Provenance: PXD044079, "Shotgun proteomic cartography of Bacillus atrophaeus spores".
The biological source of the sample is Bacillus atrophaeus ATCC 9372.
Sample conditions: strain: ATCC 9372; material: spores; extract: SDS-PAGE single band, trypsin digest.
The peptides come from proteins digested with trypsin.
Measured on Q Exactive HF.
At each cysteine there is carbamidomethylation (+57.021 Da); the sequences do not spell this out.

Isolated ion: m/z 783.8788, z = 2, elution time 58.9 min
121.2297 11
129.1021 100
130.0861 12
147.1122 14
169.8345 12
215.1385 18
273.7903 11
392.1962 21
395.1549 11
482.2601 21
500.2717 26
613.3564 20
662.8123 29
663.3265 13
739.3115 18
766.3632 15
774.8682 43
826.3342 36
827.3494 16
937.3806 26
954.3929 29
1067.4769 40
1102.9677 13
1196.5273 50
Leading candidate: ELKEIQSSMENMK (0.99)
Mods: none; Theoretical neutral mass: 1565.7429 Da; Intensity explained: 83%; Protein match: Spore germination protein (BATR1942_02960, A0ABM5LUP5); Position in protein: 30-42; Observed mass: 1565.743 Da; Residues whose order the peaks leave open: E1-L2, S8-E10, N11-M12
Explained peaks: 129.10 -> y1-H2O; 130.09 -> y1-NH3; 147.11 -> y1; 215.14 -> a2; 392.20 -> y3; 482.26 -> b4-H2O; 500.27 -> b4; 613.36 -> b5; 662.81 -> y11 2+; 739.31 -> y6; 774.87 -> parent-H2O 2+; 826.33 -> y7; 937.38 -> y8-NH3; 954.39 -> y8; 1067.48 -> y9; 1196.53 -> y10